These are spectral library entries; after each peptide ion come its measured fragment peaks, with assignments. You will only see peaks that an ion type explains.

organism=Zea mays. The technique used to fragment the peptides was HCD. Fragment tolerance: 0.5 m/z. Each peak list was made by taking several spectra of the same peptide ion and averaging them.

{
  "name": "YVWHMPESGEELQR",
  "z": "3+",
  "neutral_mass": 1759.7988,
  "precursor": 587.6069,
  "peak_mz": [136.01, 159.13, 175.13, 235.19, 263.19, 286.25, 303.27, 416.31, 527.38, 545.41, 546.41, 656.71, 674.48, 689.45, 717.42, 731.47, 732.44, 749.82, 818.45, 819.49, 929.53, 947.54, 1044.59, 1045.55, 1175.58],
  "intensity": [100, 14, 24, 59, 11, 11, 14, 25, 12, 40, 12, 9, 14, 11, 25, 31, 14, 9, 49, 11, 9, 10, 64, 22, 27],
  "annotation": ["imm(Y)", "imm(W)", "y1+", "a2+", "b2+", "y2-NH3+", "y2+", "y3+", "y4-H2O+", "y4+", "y4+ isotope", "y11++", "y5+", "a5+", "b5+", "y6+", "y6+ isotope", "y12++", "y7+", "y7+ isotope", "y8-H2O+", "y8+", "y9+", "y9+ isotope", "y10+"]
}
Estimated probability: 0.99